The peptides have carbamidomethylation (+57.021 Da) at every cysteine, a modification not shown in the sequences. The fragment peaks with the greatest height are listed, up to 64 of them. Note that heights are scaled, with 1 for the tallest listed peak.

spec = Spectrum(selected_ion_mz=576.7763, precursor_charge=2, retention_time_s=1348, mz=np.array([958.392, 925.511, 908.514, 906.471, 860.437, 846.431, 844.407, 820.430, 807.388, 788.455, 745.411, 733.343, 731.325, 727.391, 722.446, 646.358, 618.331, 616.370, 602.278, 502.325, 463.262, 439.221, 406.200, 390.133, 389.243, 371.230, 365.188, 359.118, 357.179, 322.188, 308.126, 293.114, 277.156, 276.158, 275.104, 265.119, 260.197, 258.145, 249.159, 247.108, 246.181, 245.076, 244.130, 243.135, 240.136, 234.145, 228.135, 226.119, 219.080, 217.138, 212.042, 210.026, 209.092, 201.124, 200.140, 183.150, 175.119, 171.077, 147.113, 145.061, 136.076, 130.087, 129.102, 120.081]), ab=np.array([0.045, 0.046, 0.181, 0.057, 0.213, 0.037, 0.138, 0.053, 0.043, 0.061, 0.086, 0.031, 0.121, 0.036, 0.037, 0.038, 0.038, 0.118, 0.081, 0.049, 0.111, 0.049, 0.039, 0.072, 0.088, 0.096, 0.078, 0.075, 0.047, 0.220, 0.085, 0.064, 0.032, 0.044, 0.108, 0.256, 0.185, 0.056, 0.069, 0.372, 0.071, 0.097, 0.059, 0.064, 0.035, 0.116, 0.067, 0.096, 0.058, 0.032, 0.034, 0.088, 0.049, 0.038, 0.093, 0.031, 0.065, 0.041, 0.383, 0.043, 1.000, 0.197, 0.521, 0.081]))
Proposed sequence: EYDENIELK (prob. 0.99)
Calculated mass: 1151.5346 Da | Explained intensity: 55% | Stretches of unproven order: E1-Y2
Annotation:
- Y immonium, 136.076
- y1-18, 129.102
- y1, 147.113
- a2, 265.119
- y7, 860.437
- y1-17, 130.087
- y2, 260.197
- y5, 616.370
- b2-18, 275.104
- internal DE, 245.076
- y3-18, 371.230
- internal NI-28, 200.140
- y3, 389.243
- y6, 745.411
- internal DEN, 359.118
- b3-18, 390.133
- internal NI, 228.135
- internal IE, 243.135
- b2, 293.114
- y4, 502.325
- internal ENI, 357.179

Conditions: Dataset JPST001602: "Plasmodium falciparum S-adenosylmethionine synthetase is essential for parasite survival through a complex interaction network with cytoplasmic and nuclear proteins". Conditions of this sample: organism: Plasmodium falciparum; strain: NF54; extract: streptavidin pull-down of biotinylated proteins; method: nanoLC-MS/MS Orbitrap Exploris 480 DDA positive mode. Protease for the digest: trypsin. Fragmentation was done with HCD.